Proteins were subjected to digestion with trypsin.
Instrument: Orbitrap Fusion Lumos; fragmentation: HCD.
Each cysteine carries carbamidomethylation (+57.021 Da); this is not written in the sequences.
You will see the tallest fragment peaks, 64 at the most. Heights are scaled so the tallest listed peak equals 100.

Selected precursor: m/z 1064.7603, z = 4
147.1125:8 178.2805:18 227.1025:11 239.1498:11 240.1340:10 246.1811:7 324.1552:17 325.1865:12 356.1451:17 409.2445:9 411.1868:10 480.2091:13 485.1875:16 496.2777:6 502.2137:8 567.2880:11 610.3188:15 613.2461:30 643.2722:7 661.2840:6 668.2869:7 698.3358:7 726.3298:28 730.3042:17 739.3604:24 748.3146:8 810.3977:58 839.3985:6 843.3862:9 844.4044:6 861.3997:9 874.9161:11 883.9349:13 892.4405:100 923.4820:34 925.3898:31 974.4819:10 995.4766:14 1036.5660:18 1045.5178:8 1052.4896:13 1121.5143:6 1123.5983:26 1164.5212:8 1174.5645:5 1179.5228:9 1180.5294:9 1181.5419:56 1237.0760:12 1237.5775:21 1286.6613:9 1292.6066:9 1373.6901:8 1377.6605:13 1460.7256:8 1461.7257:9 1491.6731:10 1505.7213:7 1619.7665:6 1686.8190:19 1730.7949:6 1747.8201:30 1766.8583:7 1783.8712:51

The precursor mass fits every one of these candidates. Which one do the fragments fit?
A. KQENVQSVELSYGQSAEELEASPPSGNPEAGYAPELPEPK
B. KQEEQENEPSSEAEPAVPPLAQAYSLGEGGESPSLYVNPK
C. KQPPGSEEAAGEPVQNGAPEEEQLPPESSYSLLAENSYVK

KQPPGSEEAAGEPVQNGAPEEEQLPPESSYSLLAENSYVK, option C. b and y ions matched: 3 for A, 2 for B and 25 for C.

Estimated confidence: 99%
Ion assignments:
147.1125,y1
227.1025,int. EP
239.1498,b2-H2O
240.1340,b2-NH3
246.1811,y2
324.1552,int. PPE
325.1865,int. PVQ
356.1451,int. PEE
409.2445,y3
411.1868,int. PPES
485.1875,int. PEEE
496.2777,y4
567.2880,int. PVQNGA
610.3188,y5
613.2461,int. PEEEQ
661.2840,int. PPESSY
726.3298,int. PEEEQL
739.3604,y6
810.3977,y7
883.9349,y16-NH3^2+
892.4405,y16^2+
923.4820,y8
995.4766,b10
1036.5660,y9
1052.4896,b11
1123.5983,y10
1164.5212,b12-NH3
1180.5294,b23^2+
1181.5419,b12
1237.0760,b24^2+
1237.5775,b24^2+ isotope
1286.6613,y11
1373.6901,y12
1377.6605,b14
1460.7256,y13
1461.7257,y13 isotope
1505.7213,b15
1619.7665,b16
1686.8190,y15
1730.7949,b18-NH3
1747.8201,b18
1783.8712,y16